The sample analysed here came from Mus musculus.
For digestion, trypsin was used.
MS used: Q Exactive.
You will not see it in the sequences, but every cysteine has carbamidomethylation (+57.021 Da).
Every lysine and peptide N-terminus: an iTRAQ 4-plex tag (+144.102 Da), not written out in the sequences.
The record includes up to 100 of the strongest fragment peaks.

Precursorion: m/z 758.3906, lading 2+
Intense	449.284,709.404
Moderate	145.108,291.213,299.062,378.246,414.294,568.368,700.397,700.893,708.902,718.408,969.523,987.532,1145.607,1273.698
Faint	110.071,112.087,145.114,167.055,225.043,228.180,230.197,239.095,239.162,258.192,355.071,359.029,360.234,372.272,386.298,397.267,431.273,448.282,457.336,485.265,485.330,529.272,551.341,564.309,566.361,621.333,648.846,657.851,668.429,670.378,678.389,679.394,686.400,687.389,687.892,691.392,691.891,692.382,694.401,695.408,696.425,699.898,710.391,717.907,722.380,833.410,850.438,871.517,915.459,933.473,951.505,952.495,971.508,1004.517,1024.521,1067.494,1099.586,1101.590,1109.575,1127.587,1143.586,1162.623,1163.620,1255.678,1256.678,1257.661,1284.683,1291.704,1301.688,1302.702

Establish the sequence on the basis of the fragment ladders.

The precursor sits at m/z 758.3906 with charge 2+, so the neutral mass is 1514.767 Da.

y series, read from the C-terminus, starting from water plus a proton (19.018):
y1 291.213: +272.195 = K(+144.10)
y2 378.246: +87.033 = S
y3 449.284: +71.038 = A
y4 564.309: +115.025 = D
y5 621.333: +57.024 = G
y6 722.380: +101.047 = T
y7 850.438: +128.058 = Q
Going from the last y ion to the whole peptide (MH+): 665.34 = a stretch of undetermined residues

b ladder, read from the N-terminal end, beginning with a proton (1.007):
b1 258.192: +257.185 = L/I with the terminal +144.10
b2 414.294: +156.102 = R
b3 485.330: +71.036 = A
b? 1067.494: +582.164 = a stretch of undetermined residues
From the last b ion to the whole peptide (MH+, less water): 430.27 = a stretch of undetermined residues

b 485.330 plus y 850.438 differs from the neutral mass plus two protons by 181.01 = T(+79.97)

Assigned peptide IRAT(ph)QTGDASK, theoretical mass 1514.770 Da. These steps cannot tell L from I.

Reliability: 0.99
Fragment ions: {"112.087": "R-NH3 immonium", "145.108": "intact tag", "230.197": "a1", "258.192": "b1", "291.213": "y1", "360.234": "y2-H2O", "378.246": "y2", "386.298": "a2", "397.267": "b2-NH3", "414.294": "b2", "431.273": "y3-H2O", "449.284": "y3", "457.336": "a3", "485.265": "b8-H3PO4++", "485.330": "b3", "564.309": "y4", "568.368": "b4-H3PO4", "621.333": "y5", "696.425": "b5-H3PO4", "709.404": "precursor-H3PO4++", "722.380": "y6", "833.410": "y7-NH3", "850.438": "y7", "933.473": "y8-H3PO4", "969.523": "b8-H3PO4", "1004.517": "y9-H3PO4", "1067.494": "b8", "1127.587": "b10-H3PO4"}